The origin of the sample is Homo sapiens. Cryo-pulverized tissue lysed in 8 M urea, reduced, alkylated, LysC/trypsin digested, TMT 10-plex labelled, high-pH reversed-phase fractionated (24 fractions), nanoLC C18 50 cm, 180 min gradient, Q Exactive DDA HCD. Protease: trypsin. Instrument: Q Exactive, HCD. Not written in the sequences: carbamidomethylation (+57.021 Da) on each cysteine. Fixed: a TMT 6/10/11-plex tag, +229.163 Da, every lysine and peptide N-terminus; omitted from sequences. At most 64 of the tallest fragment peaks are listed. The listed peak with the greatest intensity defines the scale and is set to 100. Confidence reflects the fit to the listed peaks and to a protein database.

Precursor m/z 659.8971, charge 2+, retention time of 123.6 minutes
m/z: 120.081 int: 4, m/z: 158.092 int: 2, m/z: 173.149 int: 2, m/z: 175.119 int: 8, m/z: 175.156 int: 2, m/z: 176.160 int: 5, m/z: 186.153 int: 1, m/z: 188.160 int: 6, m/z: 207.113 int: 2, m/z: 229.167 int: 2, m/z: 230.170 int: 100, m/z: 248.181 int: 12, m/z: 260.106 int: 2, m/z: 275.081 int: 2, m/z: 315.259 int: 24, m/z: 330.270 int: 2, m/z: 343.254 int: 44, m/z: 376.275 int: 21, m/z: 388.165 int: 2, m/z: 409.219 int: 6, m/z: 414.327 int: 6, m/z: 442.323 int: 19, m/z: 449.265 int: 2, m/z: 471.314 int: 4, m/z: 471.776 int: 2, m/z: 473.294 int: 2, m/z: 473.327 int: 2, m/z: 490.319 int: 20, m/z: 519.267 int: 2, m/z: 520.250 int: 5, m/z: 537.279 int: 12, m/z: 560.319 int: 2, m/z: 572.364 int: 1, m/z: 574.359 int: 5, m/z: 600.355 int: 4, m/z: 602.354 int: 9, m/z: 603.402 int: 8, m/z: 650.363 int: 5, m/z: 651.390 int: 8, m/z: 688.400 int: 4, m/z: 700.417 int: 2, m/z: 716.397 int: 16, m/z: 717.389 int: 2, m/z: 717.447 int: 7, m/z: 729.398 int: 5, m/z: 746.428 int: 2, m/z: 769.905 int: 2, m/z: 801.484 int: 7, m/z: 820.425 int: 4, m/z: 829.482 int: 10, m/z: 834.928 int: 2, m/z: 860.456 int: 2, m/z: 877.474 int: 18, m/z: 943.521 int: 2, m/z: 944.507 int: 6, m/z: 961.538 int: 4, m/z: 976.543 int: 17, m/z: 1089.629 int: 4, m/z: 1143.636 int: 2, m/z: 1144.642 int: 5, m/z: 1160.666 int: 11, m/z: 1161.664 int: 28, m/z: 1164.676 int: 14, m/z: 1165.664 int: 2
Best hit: LVCNINK
Certainty: 99%
Runners-up: nothing close
PTMs: only the fixed ones; Error: -3.6 ppm; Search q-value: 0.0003; Protein's organism: Homo sapiens; Precursor neutral mass: 1317.780 Da; Residues the ladder does not order: none
Annotated peaks:
whole tag	230.170
b1+	343.254
a1+	315.259
y1+	376.275
y2+	490.319
b2+	442.323
y5+	877.474
y6+	976.543
b4+	716.397
b5+	829.482
b3+	602.354
parent-NH3++	651.390
y3+	603.402
y4+	717.447
a5+	801.484
a2+	414.327
a3+	574.359
a4+	688.400
b6+	943.521
int CNI	388.165
y2-NH3+	473.294
y5-NH3+	860.456
y4-NH3+	700.417
int CN	275.081
int VC	260.106